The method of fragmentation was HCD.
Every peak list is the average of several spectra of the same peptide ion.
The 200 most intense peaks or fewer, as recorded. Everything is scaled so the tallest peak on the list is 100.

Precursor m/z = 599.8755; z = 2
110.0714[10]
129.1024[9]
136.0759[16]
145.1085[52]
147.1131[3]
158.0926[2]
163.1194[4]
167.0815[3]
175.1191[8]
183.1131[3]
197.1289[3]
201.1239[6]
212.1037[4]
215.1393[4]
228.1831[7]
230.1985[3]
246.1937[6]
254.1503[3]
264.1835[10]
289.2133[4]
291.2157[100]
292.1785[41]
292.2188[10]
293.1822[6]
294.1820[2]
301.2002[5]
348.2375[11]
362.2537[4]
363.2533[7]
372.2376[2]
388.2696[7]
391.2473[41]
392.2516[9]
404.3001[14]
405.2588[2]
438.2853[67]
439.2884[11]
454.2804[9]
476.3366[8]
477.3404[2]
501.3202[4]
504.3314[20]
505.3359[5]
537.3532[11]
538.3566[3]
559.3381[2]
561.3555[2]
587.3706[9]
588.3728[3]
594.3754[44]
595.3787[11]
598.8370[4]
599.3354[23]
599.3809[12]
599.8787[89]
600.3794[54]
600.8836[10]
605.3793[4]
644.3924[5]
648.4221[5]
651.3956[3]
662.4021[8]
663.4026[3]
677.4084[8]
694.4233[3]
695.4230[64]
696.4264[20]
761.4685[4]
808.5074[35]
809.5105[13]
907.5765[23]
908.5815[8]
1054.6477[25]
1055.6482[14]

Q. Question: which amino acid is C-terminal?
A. Lysine (K)

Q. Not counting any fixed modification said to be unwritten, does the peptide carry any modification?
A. Yes, list an iTRAQ 4-plex tag on the N-terminus and an iTRAQ 4-plex tag on K8.

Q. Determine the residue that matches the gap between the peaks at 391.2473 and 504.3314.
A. Observed difference: 113.0841. Matching residue: leucine or isoleucine (L/I). Residue mass: 113.0841.

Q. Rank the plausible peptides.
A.
1. (itraq4)-FVITGVFK(itraq4)	0.99

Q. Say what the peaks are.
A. 145.1085 intact tag, 197.1289 IT-H2O internal, 215.1393 IT internal, 264.1835 a(1), 291.2157 y(1), 292.1785 b(1), 292.2188 y(1) 13C, 293.1822 b(1) 13C, 294.1820 b(1) 13C2, 363.2533 a(2), 391.2473 b(2), 392.2516 b(2) 13C, 438.2853 y(2), 439.2884 y(2) 13C, 476.3366 a(3), 477.3404 a(3) 13C, 504.3314 b(3), 505.3359 b(3) 13C, 537.3532 y(3), 538.3566 y(3) 13C, 587.3706 b(4)-H2O, 588.3728 b(4)-H2O 13C, 594.3754 y(4), 595.3787 y(4) 13C, 599.8787 precursor^2+, 600.3794 precursor^2+ 13C, 600.8836 precursor^2+ 13C2, 605.3793 b(4), 644.3924 b(5)-H2O, 662.4021 b(5), 663.4026 b(5) 13C, 677.4084 y(5)-H2O, 695.4230 y(5), 696.4264 y(5) 13C, 761.4685 b(6), 808.5074 y(6), 809.5105 y(6) 13C, 907.5765 y(7), 908.5815 y(7) 13C

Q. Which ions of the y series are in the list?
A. y1, y2, y3, y4, y5, y6 and y7.

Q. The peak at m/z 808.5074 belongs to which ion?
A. m/z 808.5074 is y(6): the last 6 residues (ITGVFK), charge 1+.

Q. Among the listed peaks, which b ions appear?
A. b1, b2, b3, b4, b5 and b6.